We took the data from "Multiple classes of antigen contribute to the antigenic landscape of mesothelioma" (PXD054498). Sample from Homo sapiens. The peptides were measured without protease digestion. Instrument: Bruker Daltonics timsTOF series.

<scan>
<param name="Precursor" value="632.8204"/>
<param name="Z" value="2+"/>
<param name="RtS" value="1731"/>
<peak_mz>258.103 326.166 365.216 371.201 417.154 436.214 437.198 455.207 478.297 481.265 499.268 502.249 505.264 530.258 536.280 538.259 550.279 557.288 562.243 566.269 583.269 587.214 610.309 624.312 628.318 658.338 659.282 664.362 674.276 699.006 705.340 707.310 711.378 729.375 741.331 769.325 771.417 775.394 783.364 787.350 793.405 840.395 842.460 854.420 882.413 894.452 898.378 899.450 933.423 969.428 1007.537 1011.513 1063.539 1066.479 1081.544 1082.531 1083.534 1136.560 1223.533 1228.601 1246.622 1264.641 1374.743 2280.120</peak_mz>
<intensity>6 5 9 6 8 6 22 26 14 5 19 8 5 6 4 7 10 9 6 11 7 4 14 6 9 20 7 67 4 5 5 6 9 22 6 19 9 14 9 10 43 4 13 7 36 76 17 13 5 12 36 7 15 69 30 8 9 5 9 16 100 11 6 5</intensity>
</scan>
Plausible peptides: {"QEITEGELKAF": "almost certain"}
Modifications: none; Elemental formula: C56H89N13O20; Calculated mass: 1263.6347 Da; Intensity explained: 46%; Bonds covered: 8 of 10; Protein match: Ras-responsive element-binding protein 1 (RREB1, Q92766); Species: Homo sapiens; Residues whose order the peaks leave open: G6-E7, K9-A10
Peaks accounted for: y3 (365.216); y4 (478.297); y6 (664.362); y7 (793.405); y8 (894.452); y9 (1007.537); y10 (1136.560); b2 (258.103); b3 (371.201); b7 (787.350); b10++ (550.279); y7-H2O (775.394); b4-NH3 (455.207); b5-H2O (583.269); b7-H2O (769.325); b8-H2O (882.413); b9-NH3 (1011.513); b10-H2O (1081.544); b10-NH3 (1082.531); precursor-NH3++ (624.312); precursor (1264.641); TEGE internal (417.154); b10-NH3 isotope (1083.534)